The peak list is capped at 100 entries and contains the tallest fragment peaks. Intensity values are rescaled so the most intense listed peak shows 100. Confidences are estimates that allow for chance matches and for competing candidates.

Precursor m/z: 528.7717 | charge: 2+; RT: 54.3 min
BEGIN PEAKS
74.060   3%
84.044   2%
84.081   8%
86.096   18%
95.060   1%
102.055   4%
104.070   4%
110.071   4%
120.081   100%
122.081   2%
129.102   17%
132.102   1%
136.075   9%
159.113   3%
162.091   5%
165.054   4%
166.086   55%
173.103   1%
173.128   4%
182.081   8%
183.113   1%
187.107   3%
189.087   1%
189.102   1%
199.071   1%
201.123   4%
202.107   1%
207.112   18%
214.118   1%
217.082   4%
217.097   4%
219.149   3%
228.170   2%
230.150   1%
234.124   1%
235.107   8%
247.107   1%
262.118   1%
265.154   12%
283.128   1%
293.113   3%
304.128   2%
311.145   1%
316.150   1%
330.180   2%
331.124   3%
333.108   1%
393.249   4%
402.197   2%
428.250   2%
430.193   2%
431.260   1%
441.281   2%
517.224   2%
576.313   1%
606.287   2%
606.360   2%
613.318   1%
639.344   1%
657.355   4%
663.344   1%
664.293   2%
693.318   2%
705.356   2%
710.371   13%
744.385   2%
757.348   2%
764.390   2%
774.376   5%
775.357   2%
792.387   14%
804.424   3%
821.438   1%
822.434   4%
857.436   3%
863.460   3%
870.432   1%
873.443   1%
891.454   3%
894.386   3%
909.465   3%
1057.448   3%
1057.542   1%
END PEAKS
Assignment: FSSENVKVF (prob. 0.99)
Modifications: none | Elemental formula: C49H73N11O15 | Error: +0.1 ppm | Explained intensity: 63% | Bonds covered: 6 of 8 | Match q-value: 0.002 | Source protein: C1GALT1-specific chaperone 1 (C1GALT1C1, Q96EU7) | Residues: 100-108 | Taxon: Homo sapiens | Measured neutral mass: 1055.529 Da
Annotation: 120.081: F immonium, 166.086: y1, 207.112: a2, 792.387: b7, 265.154: y2, 235.107: b2, 84.081: K-NH3 immonium, 774.376: b7-H2O, 393.249: y3, 217.082: int SE, 102.055: E immonium, 822.434: y7, 217.097: b2-H2O, 891.454: b8, 804.424: y7-H2O, 863.460: a8, 909.465: y8, 331.124: int SEN, 430.193: int SENV, 606.360: y5, 84.044: E-H2O immonium, 764.390: a7, 304.128: b3-H2O, 441.281: int NVKV, 664.293: b6, 775.357: b7-NH3, 228.170: int VK, 189.087: int SE-CO, 199.071: int SE-H2O, 873.443: b8-H2O, 214.118: int NV

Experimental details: Species listed for the study: Homo sapiens and Human immunodeficiency virus 1. The sample: strain: CD4.221-C*12:02; material: B lymphoblastoid cells; treatment: HIV-1 NL4-3 infection; genotype: virus wild type; time: 3 days post infection; extract: HLA class I peptides (W6/32 immunoprecipitation); fraction: odd fraction pool. Enzyme: none (no digestion step). Which instrument? Q Exactive HF.